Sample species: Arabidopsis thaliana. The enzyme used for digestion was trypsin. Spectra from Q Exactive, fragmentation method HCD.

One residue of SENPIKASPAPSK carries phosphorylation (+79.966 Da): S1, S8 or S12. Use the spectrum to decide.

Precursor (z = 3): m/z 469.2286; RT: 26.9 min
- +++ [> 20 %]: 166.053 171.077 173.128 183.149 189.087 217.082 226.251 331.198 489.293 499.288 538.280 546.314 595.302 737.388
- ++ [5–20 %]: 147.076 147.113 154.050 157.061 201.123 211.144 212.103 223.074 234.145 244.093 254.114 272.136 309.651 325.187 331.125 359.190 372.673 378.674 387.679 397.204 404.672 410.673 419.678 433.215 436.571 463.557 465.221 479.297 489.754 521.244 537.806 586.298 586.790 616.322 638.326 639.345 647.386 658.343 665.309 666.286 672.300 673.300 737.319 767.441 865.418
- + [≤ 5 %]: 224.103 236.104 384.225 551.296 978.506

When tested against y_2 at 234.145, y_3 at 331.198 and y_5 at 499.288, the placement at S8 holds and the placement at S12 does not. The evidence from b_2 at 217.082, y_10^2 at 538.280 and y_11^2 at 595.302 fits S8 and not S1. Result: site S8, SENPIKAS(+79.97)PAPSK.

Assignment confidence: near certain, 99%
Peak annotations:
- 147.11: y_1
- 183.15: int PI-28
- 189.09: a_2
- 211.14: int PI
- 212.10: int NP
- 217.08: b_2
- 234.15: y_2
- 244.09: int EN
- 325.19: int NPI
- 331.13: b_3
- 331.20: y_3
- 359.19: y_10^3
- 384.23: y_4-18
- 397.20: y_11^3
- 433.22: y_8^2
- 436.57: prec-98^3
- 463.56: prec-17^3
- 489.29: y_10-98^2
- 489.75: y_9^2
- 499.29: y_5
- 538.28: y_10^2
- 546.31: y_11-98^2
- 586.30: y_11-18^2
- 586.79: y_11-17^2
- 595.30: y_11^2
- 639.35: y_7-98
- 666.29: y_6
- 737.32: y_7
- 767.44: y_8-98
- 865.42: y_8
- 978.51: y_9